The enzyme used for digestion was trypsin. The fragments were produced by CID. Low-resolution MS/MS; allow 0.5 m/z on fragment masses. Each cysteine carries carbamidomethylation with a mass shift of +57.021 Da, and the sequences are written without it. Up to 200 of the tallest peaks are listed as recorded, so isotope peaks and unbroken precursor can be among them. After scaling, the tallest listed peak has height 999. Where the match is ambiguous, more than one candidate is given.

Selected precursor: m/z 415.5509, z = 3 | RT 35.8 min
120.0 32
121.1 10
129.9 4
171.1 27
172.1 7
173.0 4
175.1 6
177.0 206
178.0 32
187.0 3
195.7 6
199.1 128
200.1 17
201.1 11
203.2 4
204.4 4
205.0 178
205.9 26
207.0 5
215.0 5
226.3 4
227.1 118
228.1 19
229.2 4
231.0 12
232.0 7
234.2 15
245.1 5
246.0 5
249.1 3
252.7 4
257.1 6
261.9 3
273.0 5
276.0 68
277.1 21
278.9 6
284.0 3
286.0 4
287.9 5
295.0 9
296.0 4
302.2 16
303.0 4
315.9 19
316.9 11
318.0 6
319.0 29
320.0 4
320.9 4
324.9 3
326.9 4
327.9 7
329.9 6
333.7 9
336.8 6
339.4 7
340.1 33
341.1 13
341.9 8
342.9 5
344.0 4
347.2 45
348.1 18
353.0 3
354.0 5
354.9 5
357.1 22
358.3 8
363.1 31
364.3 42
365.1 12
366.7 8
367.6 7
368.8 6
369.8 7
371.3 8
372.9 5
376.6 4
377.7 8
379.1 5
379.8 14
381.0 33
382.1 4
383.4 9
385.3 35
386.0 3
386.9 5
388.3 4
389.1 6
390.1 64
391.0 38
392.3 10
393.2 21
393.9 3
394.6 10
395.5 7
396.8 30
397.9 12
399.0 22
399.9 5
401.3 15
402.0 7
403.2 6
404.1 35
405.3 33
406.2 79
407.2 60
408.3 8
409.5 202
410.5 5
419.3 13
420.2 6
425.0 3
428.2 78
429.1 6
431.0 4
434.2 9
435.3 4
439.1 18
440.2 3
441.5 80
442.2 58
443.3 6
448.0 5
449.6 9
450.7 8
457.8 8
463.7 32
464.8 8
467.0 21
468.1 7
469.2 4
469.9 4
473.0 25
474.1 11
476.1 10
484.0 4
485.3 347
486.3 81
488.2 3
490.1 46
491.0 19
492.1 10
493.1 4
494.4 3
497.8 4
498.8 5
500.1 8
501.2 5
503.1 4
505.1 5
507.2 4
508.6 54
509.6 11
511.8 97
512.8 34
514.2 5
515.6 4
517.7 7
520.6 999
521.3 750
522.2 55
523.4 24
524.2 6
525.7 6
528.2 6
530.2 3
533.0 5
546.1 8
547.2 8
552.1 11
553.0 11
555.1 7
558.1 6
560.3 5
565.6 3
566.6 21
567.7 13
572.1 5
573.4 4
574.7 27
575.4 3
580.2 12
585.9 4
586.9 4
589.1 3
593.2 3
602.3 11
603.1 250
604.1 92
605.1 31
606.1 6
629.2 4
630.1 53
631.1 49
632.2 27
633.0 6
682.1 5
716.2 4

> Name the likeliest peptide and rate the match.
GFASIHEIASGR
Estimated confidence: 98%
Alternative assignments: -

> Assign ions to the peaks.
120.0 imm(F), 177.0 a2, 205.0 b2, 276.0 b3, 319.0 y3, 363.1 b4, 385.3 y7 2+, 390.1 y4, 409.5 p-H2O 3+, 463.7 b9 2+, 485.3 y9 2+, 511.8 y10-H2O 2+, 520.6 y10 2+

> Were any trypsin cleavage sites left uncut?
No.